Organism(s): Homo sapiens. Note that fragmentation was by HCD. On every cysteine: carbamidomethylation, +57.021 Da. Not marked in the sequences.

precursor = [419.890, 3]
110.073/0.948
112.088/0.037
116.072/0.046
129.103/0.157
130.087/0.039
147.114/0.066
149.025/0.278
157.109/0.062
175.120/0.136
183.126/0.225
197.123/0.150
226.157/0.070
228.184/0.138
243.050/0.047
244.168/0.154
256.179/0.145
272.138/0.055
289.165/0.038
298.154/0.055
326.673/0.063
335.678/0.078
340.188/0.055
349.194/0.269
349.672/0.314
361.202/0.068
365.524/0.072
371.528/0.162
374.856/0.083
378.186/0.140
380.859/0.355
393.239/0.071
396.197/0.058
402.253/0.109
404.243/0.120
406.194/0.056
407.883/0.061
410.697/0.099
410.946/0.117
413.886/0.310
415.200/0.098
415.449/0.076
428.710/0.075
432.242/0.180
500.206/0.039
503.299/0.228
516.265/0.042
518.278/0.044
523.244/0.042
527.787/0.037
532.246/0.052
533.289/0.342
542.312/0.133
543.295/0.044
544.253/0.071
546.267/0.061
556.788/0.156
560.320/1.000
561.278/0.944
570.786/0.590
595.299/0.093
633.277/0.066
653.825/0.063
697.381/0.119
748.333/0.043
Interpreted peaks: 110.073 = imm. H, 112.088 = imm. R-NH3, 157.109 = y1-H2O+, 175.120 = y1+, 272.138 = y2-NH3+, 289.165 = y2+, 340.188 = y6-H2O++, 349.194 = y6++, 349.672 = b6++, 361.202 = b3+, 378.186 = b7++, 402.253 = y3+, 404.243 = a4+, 413.886 = p-H2O+++, 428.710 = b8++, 432.242 = b4+, 503.299 = y4+, 533.289 = a5+, 542.312 = y5-H2O+, 543.295 = y5-NH3+, 544.253 = b5-NH3+, 560.320 = y5+, 561.278 = b5+, 697.381 = y6+
Candidate sequences:
1. RGFAEHGTLNR - 0.99
Elemental formula: C53H84N20O16
Calculated monoisotopic mass: 1256.6374 Da
Explained intensity: 57%
Cleavages seen: 8 of 10
From protein: Transcription factor E4F1 (E4F1, Q66K89)
Protein positions: 582-592
Observed mass: 1256.648 Da